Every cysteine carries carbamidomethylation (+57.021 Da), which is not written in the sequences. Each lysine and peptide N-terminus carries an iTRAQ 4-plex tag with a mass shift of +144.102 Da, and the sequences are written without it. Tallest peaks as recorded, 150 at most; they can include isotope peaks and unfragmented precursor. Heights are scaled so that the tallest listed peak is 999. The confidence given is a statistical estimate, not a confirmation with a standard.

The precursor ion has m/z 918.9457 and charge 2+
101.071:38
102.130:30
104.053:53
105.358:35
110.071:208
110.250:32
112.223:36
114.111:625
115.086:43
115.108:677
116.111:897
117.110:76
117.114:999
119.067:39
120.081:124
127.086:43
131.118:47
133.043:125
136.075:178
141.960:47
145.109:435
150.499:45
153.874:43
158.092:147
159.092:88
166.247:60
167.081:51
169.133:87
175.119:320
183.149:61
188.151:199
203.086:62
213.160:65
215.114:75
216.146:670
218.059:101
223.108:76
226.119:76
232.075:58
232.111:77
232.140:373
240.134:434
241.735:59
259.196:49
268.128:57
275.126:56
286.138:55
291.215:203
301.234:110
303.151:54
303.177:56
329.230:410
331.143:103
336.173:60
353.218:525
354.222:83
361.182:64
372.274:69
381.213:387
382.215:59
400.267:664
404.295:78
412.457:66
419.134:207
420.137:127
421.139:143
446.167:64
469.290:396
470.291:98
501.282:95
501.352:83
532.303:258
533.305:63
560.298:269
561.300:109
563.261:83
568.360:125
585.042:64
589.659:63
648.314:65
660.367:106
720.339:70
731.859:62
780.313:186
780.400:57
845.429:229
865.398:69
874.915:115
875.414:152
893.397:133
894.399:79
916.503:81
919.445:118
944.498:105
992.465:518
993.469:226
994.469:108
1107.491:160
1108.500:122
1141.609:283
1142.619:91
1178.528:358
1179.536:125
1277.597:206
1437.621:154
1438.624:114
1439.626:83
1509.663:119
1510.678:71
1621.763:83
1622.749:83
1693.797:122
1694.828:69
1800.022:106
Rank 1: ALACVADVLGCMAEGR
Probability correct: 99%
Modifications: only the fixed ones
Calculated mass: 1835.8814 Da
Error: -2.5 ppm
Cleavages seen: 13 of 15
Source protein: L-fucose kinase (Fcsk, Q7TMC8)
Protein positions: 606-621
Protein's organism: Mus musculus
Neutral mass: 1835.877 Da
Order not fixed by the main ion series: G10-C11, M12-A13
Peak assignments: 104.053 [M immonium], 114.111 [reporter ion], 115.108 [reporter ion], 116.111 [reporter ion], 117.110 [reporter ion], 117.114 [reporter ion], 133.043 [C(cam) immonium], 145.109 [tag ion], 158.092 [y1-NH3], 175.119 [y1], 188.151 [a1], 203.086 [int MA], 213.160 [int VL], 215.114 [y2-NH3], 216.146 [b1], 218.059 [int GC], 232.075 [int AC], 232.140 [y2], 286.138 [int VAD], 301.234 [a2], 329.230 [b2], 331.143 [int ACV], 361.182 [y3], 372.274 [a3], 400.267 [b3], 420.137 [int GCMA], 446.167 [int CVAD], 532.303 [a4], 533.305 [a4 iso1], 560.298 [b4], 561.300 [b4 iso1], 563.261 [y5], 780.313 [y7], 845.429 [b7], 893.397 [y8], 894.399 [y8 iso1], 916.503 [a8], 944.498 [b8], 992.465 [y9], 993.469 [y9 iso1], 994.469 [y9 iso2], 1107.491 [y10], 1108.500 [y10 iso1], 1178.528 [y11], 1179.536 [y11 iso1], 1277.597 [y12], 1437.621 [y13], 1438.624 [y13 iso1], 1439.626 [y13 iso2]

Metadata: Sample: Mus musculus. Sample details: material: sperm; itraq mix: Cmtm4 knockout and wild type. Digestion of the proteins employed trypsin. Data were collected on Q Exactive.